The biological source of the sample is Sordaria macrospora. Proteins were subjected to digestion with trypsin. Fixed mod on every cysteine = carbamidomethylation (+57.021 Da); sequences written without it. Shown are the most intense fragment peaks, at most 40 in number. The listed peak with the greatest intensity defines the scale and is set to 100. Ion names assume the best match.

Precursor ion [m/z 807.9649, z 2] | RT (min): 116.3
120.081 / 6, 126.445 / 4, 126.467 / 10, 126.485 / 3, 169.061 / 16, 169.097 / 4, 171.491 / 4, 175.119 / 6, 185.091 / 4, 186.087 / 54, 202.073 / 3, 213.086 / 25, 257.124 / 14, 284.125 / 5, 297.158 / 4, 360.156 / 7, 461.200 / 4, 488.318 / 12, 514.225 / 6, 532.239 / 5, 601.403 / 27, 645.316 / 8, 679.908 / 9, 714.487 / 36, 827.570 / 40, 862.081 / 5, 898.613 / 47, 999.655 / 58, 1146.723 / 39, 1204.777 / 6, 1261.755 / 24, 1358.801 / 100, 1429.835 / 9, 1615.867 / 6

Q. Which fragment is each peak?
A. [(175.12, "y1 +R"), (488.32, "y4 +TLV"), (601.40, "y5 +L"), (714.49, "y6 +I"), (827.57, "y7 +L"), (898.61, "y8 +A"), (999.66, "y9 +T"), (1146.72, "y10 +F"), (1261.76, "y11 +D"), (1358.80, "y12 +P"), (679.91, "y12(2+)"), (1429.84, "y13 +A"), (186.09, "b2 +GQ"), (257.12, "b3 +A"), (169.06, "b2-NH3"), (169.10, "int AP"), (185.09, "int PD-CO"), (213.09, "int PD"), (284.13, "int APD"), (297.16, "int QAP"), (360.16, "int PDF"), (461.20, "int PDFT"), (532.24, "int PDFTA"), (120.08, "imm(F)")]

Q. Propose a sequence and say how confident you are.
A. GQAPDFTALILTLVR [0.99]

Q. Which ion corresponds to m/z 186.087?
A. m/z 186.087 is due to b2, that is, the first 2 residues (GQ), charge 1+.

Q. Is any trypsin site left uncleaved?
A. Missed sites: 0.

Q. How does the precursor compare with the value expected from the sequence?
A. Calculated m/z 807.9643 implies an error of +0.7 ppm.